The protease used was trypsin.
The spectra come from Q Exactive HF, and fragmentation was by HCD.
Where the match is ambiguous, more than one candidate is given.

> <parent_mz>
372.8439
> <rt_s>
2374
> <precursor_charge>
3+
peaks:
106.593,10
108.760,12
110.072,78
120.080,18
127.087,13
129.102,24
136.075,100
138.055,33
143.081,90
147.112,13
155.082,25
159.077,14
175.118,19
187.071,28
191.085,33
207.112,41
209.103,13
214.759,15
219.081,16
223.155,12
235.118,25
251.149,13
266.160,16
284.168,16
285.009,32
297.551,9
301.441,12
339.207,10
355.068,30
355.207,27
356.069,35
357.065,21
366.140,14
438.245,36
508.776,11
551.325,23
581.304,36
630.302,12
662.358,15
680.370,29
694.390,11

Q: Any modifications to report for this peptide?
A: Yes, it is modified: oxidation on M4.

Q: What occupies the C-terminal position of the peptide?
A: Lysine, K.

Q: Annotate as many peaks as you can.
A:
- 110.072: imm. H
- 438.245: y4
- 191.085: a2
- 680.370: y6
- 129.102: y1-H2O
- 551.325: y5
- 266.160: y2-H2O
- 284.168: y2
- 219.081: b2
- 662.358: y6-H2O
- 147.112: y1

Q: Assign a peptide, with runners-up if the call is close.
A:
- SMAM[+15.9949]ELGPHK | almost certain, 98%

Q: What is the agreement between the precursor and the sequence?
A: Calculated m/z: 372.8441; error: -0.4 ppm.

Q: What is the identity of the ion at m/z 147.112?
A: The ion y1 gives the peak at m/z 147.112; it corresponds to the last residue (K), charge 1+.